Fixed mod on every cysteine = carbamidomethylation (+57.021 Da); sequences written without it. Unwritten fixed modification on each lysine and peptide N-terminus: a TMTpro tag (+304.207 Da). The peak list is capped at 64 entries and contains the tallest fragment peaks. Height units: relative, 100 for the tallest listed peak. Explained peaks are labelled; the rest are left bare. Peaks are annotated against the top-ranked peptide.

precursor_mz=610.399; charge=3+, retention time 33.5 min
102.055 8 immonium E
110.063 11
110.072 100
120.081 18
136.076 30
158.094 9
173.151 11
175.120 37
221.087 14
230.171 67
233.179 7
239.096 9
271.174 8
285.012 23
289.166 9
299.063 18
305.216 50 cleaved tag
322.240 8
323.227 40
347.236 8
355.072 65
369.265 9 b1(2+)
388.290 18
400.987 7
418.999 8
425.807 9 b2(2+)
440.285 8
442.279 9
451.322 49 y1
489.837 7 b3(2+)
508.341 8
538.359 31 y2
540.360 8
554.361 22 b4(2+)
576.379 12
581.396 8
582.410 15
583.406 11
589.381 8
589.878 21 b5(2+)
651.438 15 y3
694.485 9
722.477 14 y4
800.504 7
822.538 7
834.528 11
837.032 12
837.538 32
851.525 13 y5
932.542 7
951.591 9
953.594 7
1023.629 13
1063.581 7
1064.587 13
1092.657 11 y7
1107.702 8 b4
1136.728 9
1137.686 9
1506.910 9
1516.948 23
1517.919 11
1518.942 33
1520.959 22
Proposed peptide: KLQEALSK
Confidence: 0.99
Calculated monoisotopic mass: 1828.1604 Da; Share of listed intensity explained: 24%; Source protein: SECIS binding protein 2-like (Secisbp2l, A2AQE2); Neutral mass: 1828.175 Da

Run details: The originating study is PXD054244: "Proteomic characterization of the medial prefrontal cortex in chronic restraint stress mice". The material is from Mus musculus. Experimental condition: material: medial prefrontal cortex. Enzyme: trypsin. The mass spectrometer was Orbitrap Fusion Lumos.